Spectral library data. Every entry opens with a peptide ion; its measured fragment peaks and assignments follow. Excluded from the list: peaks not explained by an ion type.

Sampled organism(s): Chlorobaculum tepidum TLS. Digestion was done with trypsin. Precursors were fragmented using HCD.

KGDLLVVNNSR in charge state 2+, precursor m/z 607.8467
BEGIN PEAKS
- 284.125 | 0.15 = b3-NH3+
- 301.150 | 0.21 = b3+
- 386.240 | 0.20 = a4+
- 414.236 | 0.20 = b4+
- 490.237 | 0.17 = y4+
- 589.305 | 0.49 = y5+
- 599.337 | 0.13 = parent-NH3++
- 626.387 | 0.12 = b6+
- 688.373 | 1.00 = y6+
- 801.457 | 0.68 = y7+
- 914.541 | 0.40 = y8+
- 1029.570 | 0.33 = y9+
- 1086.589 | 0.78 = y10+
END PEAKS
Confidence: 99%

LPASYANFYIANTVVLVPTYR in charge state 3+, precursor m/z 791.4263
BEGIN PEAKS
- 183.149 | 0.11 = a2+
- 211.144 | 0.12 = b2+
- 519.256 | 0.15 = y4-NH3+
- 536.283 | 0.66 = y4+
- 635.350 | 0.29 = y5+
- 748.434 | 0.50 = y6+
- 847.503 | 1.00 = y7+
- 864.424 | 0.24 = b8+
- 946.573 | 0.27 = y8+
- 1027.488 | 0.25 = b9+
- 1140.572 | 0.13 = b10+
- 1161.660 | 0.15 = y10+
END PEAKS
Confidence: 99%

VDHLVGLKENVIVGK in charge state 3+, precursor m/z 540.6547
BEGIN PEAKS
- 186.124 | 0.31 = y2-H2O+
- 187.108 | 0.23 = a2+
- 204.134 | 1.00 = y2+
- 233.129 | 0.39 = b4++
- 251.150 | 0.27 = HL internal
- 253.093 | 0.21 = DH internal
- 303.203 | 0.45 = y3+
- 352.161 | 0.88 = b3+
- 366.178 | 0.21 = DHL internal
- 416.286 | 0.36 = y4+
- 465.246 | 0.46 = b4+
- 469.289 | 0.34 = y13+++
- 507.632 | 0.24 = y14+++
- 528.824 | 0.19 = y10++
- 578.360 | 0.30 = y11++
- 621.337 | 0.43 = b6+
- 629.398 | 0.31 = y6+
- 634.901 | 0.35 = y12++
- 734.423 | 0.22 = b7+
- 740.428 | 0.27 = y7-H2O+
- 758.438 | 0.29 = y7+
- 886.532 | 0.20 = y8+
END PEAKS
Confidence: 99%

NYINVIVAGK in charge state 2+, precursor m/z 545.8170
BEGIN PEAKS
- 186.124 | 0.06 = y2-H2O+
- 204.134 | 0.11 = y2+
- 213.160 | 0.05 = VI internal
- 214.119 | 0.09 = NV internal
- 228.134 | 0.09 = IN internal
- 250.119 | 1.00 = a2+
- 261.086 | 0.03 = b2-NH3+
- 275.171 | 0.25 = y3+
- 278.114 | 0.24 = b2+
- 312.229 | 0.03 = VIV internal
- 327.203 | 0.29 = INV internal
- 373.187 | 0.03 = b3-H2O+
- 374.240 | 0.25 = y4+
- 391.198 | 0.13 = b3+
- 426.271 | 0.12 = NVIV internal
- 440.287 | 0.07 = INVI internal
- 487.324 | 0.16 = y5+
- 586.392 | 0.10 = y6+
- 683.410 | 0.03 = y7-NH3+
- 700.435 | 0.47 = y7+
- 813.518 | 0.48 = y8+
END PEAKS
Confidence: 99%

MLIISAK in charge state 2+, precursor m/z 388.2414
BEGIN PEAKS
- 199.180 | 0.26 = LI-CO internal
- 200.139 | 0.04 = y2-H2O+
- 201.123 | 0.05 = y2-NH3+
- 217.137 | 1.00 = a2+
- 218.150 | 0.23 = y2+
- 227.175 | 0.25 = LI internal
- 245.132 | 0.18 = b2+
- 287.171 | 0.06 = y3-H2O+
- 305.182 | 0.70 = y3+
- 314.207 | 0.05 = y6-NH3++
- 400.255 | 0.03 = y4-H2O+
- 418.266 | 0.31 = y4+
- 513.343 | 0.03 = y5-H2O+
- 531.350 | 0.35 = y5+
- 644.435 | 0.17 = y6+
END PEAKS
Confidence: 99%

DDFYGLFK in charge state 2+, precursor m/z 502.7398
BEGIN PEAKS
- 203.066 | 0.61 = a2+
- 221.092 | 0.09 = YG internal
- 231.061 | 0.51 = b2+
- 235.108 | 0.16 = DF-CO internal
- 263.102 | 0.05 = DF internal
- 276.171 | 0.14 = y2-H2O+
- 283.144 | 0.25 = FY-CO internal
- 294.181 | 0.98 = y2+
- 311.139 | 0.11 = FY internal
- 318.181 | 0.09 = GLF internal
- 334.176 | 0.31 = YGL internal
- 368.161 | 0.38 = FYG internal
- 378.130 | 0.08 = b3+
- 407.265 | 0.17 = y3+
- 464.286 | 1.00 = y4+
- 481.244 | 0.08 = FYGL internal
- 627.350 | 0.99 = y5+
- 774.417 | 0.62 = y6+
- 889.444 | 0.07 = y7+
END PEAKS
Confidence: 99%